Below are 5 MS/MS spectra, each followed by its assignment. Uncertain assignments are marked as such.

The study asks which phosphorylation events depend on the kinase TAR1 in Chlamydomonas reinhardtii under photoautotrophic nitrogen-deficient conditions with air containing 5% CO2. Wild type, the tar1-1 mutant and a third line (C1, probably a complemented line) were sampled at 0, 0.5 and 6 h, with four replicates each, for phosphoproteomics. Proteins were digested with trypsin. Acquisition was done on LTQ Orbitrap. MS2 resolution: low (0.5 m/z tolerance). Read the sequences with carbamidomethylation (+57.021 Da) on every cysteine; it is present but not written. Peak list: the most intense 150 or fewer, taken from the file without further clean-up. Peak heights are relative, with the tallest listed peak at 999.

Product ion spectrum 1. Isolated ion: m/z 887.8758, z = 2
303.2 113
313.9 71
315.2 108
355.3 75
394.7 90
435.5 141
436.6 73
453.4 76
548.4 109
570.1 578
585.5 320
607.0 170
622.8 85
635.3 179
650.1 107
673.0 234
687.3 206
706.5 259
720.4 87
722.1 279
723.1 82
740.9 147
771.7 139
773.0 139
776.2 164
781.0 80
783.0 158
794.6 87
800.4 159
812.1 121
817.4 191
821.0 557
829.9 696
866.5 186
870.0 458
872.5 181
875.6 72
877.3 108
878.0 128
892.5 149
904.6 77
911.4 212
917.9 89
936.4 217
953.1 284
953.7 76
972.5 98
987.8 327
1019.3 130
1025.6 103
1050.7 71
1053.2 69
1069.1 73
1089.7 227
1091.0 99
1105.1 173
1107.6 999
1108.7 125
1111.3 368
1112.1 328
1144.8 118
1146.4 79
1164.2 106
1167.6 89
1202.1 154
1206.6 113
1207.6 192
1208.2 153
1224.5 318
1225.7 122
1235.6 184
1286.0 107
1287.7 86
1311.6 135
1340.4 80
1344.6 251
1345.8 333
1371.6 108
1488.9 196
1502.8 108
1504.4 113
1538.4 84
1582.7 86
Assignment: SFS(ph)S(ph)VGNTEASLFLR
Reliability: 40%
Other candidates: S(ph)FS(ph)SVGNTEASLFLR, 35%; S(ph)FSS(ph)VGNTEASLFLR, 25%
Positional isomers that this scan does not fully resolve.
Assignments (first sequence):
  435.5 y3
  548.4 y4
  570.1 b5-98
  635.3 y5
  650.1 b5-18
  706.5 y6
  722.1 y13-98(2+)
  817.4 y7-18
  936.4 y8
  1050.7 y9
  1069.1 b9
  1089.7 y10-18
  1107.6 y10
  1108.7 y10 13C
  1206.6 y11
  1340.4 b12
  1502.8 b14-98
  1582.7 b14-18

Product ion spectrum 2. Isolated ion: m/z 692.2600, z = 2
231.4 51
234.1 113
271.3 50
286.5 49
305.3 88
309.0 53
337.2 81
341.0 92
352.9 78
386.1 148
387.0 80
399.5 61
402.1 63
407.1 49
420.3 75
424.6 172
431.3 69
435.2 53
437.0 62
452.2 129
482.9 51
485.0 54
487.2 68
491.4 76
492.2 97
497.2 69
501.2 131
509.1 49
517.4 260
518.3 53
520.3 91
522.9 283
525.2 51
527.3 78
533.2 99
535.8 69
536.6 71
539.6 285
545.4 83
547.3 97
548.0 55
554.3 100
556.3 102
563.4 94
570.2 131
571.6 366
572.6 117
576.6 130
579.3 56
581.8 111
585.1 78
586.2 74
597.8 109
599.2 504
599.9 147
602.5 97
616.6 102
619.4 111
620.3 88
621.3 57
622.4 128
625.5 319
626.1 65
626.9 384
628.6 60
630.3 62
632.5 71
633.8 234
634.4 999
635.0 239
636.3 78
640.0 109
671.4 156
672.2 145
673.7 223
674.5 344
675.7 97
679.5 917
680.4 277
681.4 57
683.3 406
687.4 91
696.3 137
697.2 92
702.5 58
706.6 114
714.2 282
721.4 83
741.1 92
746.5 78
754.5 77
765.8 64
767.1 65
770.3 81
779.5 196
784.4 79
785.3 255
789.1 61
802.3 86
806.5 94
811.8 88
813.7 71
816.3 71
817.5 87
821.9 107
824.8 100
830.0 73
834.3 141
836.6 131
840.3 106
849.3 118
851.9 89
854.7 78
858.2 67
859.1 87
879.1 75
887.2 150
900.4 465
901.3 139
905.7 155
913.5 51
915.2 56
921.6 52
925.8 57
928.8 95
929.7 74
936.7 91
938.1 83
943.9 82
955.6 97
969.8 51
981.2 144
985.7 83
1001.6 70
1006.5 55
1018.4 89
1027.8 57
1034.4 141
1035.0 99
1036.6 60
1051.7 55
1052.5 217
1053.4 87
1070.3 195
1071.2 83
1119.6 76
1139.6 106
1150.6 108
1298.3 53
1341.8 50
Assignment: SGAST(ph)DADM(ox)FASK
Reliability: 60%
Other candidates: SGAS(ph)TDADM(ox)FASK, 35%; S(ph)GASTDADM(ox)FASK, 5%
Positional isomers that this scan does not fully resolve.
Assignments (first sequence):
  234.1 y2
  305.3 y3
  386.1 b5-98
  435.2 y4-17
  452.2 y4
  501.2 b6-98
  571.6 y11-98(2+)
  599.2 y5 or b6
  683.3 p-18(2+)
  714.2 y6
  785.3 y7 or b8
  834.3 b9-98
  900.4 y8
  901.3 y8 13C
  981.2 b10-98
  1052.5 b11-98
  1053.4 b11-98 13C
  1070.3 y10-98
  1071.2 y10-98 13C

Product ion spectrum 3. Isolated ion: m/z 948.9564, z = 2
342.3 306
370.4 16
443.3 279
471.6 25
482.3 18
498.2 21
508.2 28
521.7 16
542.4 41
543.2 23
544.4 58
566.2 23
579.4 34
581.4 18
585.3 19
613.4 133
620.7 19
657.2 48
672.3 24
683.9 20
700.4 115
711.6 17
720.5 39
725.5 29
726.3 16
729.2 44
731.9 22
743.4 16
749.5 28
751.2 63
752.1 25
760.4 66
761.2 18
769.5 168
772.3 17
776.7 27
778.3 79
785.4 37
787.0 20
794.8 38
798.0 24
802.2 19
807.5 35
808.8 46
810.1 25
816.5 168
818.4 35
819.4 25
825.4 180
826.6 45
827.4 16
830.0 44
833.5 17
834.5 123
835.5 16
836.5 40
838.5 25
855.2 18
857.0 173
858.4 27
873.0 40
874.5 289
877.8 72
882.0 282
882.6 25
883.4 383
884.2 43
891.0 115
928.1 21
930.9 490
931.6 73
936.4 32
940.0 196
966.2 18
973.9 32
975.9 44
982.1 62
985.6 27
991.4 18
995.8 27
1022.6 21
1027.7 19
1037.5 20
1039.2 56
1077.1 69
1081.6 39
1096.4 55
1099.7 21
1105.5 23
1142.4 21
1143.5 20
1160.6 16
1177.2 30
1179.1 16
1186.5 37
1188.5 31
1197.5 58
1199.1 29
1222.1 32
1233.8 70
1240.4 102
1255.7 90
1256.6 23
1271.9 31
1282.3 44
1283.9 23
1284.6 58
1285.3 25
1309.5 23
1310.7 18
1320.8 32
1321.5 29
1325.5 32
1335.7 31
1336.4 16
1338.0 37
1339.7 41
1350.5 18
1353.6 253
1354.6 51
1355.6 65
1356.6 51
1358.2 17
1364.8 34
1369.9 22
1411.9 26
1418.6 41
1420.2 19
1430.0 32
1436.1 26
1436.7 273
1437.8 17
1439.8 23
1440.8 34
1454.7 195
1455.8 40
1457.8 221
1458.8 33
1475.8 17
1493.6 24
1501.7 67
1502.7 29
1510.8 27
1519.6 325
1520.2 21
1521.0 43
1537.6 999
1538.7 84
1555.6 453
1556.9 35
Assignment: RNVTAASGS(ph)NSDLTTPLL
Reliability: 80%
Other candidates: RNVTAASGSNS(ph)DLTTPLL, 15%
Positional isomers that this scan does not fully resolve.
Assignments (first sequence):
  342.3 y3 or a3
  443.3 y4
  542.4 b5
  544.4 y5
  613.4 b6
  672.3 a7
  700.4 b7
  769.5 b15-18(2+)
  834.5 b17-98(2+)
  874.5 b17-18(2+)
  883.4 b17(2+)
  940.0 p-18(2+)
  1142.4 b12-98
  1186.5 y12-98
  1197.5 y11
  1240.4 b12
  1255.7 b13-98
  1256.6 b13-98 13C
  1284.6 y12
  1353.6 b13
  1354.6 b13 13C
  1355.6 y13
  1436.7 b14-18
  1437.8 b14-18 13C
  1454.7 b14
  1455.8 b14 13C
  1457.8 b15-98
  1458.8 b15-98 13C
  1537.6 b15-18
  1538.7 b15-18 13C
  1555.6 b15

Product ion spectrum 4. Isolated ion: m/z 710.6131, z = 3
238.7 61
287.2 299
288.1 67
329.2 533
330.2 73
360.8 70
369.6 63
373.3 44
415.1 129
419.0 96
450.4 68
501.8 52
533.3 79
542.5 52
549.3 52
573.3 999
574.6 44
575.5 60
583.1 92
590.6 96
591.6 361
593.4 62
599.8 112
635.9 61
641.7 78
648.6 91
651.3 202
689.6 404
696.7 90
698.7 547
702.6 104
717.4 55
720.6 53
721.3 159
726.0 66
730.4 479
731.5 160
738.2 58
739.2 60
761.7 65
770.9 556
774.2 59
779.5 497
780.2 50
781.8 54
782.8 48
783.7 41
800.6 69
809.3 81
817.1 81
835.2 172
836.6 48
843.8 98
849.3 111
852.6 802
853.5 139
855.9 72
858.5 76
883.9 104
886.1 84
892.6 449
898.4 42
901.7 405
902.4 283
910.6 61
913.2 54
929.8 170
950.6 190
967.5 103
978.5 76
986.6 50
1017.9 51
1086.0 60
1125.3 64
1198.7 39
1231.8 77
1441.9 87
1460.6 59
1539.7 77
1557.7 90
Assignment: GGGSRPATVDS(ph)DDDM(ox)PM(ox)PGR
Reliability: 65%
Other candidates: GGGSRPAT(ph)VDSDDDM(ox)PM(ox)PGR, 35%
Positional isomers that this scan does not fully resolve.
Assignments (first sequence):
  238.7 y4(2+)
  287.2 y5(2+)
  329.2 y3
  360.8 y6(2+)
  415.1 b5
  573.3 y5
  583.1 b7
  590.6 b12(2+)
  648.6 b13(2+)
  696.7 b14-18(2+)
  730.4 b15-98(2+)
  779.5 b15(2+)
  809.3 y15-98(2+)
  835.2 y7
  849.3 y15-18(2+)
  852.6 b17-98(2+)
  858.5 y15(2+)
  898.4 b10
  901.7 b17(2+)
  929.8 b19-98(2+)
  967.5 b11-98
  978.5 b19(2+)
  1557.7 b15

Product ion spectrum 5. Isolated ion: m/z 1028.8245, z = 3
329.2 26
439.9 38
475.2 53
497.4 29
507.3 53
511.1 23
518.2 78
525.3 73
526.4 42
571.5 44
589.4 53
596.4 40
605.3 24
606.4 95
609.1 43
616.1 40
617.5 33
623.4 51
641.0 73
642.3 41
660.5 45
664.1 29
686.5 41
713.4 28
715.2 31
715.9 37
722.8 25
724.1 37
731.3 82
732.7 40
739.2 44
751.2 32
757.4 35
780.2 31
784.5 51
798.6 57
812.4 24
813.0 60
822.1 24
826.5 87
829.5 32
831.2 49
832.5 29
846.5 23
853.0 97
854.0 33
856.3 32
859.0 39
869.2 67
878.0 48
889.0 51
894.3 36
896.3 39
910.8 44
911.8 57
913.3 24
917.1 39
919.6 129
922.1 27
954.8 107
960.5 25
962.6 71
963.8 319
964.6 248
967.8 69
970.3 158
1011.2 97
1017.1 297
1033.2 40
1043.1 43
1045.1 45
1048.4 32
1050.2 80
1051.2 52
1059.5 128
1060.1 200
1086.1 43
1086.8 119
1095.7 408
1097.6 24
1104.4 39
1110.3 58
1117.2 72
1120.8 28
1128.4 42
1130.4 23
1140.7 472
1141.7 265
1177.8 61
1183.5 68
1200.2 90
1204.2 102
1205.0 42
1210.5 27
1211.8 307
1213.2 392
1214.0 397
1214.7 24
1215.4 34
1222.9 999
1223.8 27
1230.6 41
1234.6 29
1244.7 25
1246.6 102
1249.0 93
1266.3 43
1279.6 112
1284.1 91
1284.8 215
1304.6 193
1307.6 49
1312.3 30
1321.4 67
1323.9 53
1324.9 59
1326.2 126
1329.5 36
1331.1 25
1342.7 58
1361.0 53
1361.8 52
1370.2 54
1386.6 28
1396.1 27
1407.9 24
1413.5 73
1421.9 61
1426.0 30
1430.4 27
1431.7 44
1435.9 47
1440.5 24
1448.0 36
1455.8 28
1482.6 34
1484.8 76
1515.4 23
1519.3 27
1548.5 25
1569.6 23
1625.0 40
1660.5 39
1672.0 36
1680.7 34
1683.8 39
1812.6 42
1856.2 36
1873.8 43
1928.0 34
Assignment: S(ph)TSATLPSAAPSTATGAASYAPAQLAAATANGR
Reliability: 50%
Other candidates: STS(ph)ATLPSAAPSTATGAASYAPAQLAAATANGR, 20%; ST(ph)SATLPSAAPSTATGAASYAPAQLAAATANGR, 10%; STSAT(ph)LPSAAPSTATGAASYAPAQLAAATANGR, 5%
Positional isomers that this scan does not fully resolve.
Assignments (first sequence):
  518.2 y5
  589.4 y6
  606.4 y13(2+)
  731.3 y8
  826.5 y9-18
  896.3 b9
  963.8 b21-18(2+)
  1011.2 y22(2+)
  1059.5 y23(2+)
  1140.7 y12
  1141.7 y12 13C
  1204.2 b26-18(2+)
  1211.8 y13
  1213.2 b26(2+)
  1214.0 y27-18(2+) or y27-17(2+)
  1222.9 y27(2+)
  1249.0 b27(2+)
  1279.6 y28(2+)
  1284.1 b28(2+)
  1873.8 b20